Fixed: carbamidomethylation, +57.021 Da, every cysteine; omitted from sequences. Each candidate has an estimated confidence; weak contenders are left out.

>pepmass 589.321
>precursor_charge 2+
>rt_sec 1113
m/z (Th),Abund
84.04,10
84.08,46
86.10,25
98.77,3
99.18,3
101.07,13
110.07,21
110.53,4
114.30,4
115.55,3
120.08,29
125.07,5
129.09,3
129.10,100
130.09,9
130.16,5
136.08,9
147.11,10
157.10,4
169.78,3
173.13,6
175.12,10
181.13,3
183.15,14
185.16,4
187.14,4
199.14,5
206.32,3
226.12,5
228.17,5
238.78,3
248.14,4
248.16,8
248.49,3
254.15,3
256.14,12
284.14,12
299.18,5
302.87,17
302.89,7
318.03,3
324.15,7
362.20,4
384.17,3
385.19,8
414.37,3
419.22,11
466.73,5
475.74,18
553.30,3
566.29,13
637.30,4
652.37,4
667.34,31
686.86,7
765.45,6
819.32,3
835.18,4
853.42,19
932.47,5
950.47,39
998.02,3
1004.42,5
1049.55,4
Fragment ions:
84.08: immonium K-NH3
120.08: immonium F
129.10: y1-H2O+
130.09: y1-NH3+
147.11: y1+
228.17: b2+
248.16: y2+
362.20: y4+
385.19: PWT internal
419.22: y5+
466.73: y9-H2O++
475.74: y9++
566.29: y6+
667.34: y7+
853.42: y8+
932.47: y9-H2O+
950.47: y9+
1049.55: y10+
Call: KVPWTFGGGTK [confident, 99%]
Mods: none
Calculated mass: 1176.6291 Da
Bond coverage: 9 of 10
Observed mass: 1176.627 Da
Residues the ladder does not order: none

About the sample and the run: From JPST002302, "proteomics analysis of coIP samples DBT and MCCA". Organism: Mus musculus. Conditions of this sample: genotype: wild type; treatment: IgG control pull-down. Peptides were produced with trypsin as the protease. The spectra come from Q Exactive, and fragmentation was by HCD.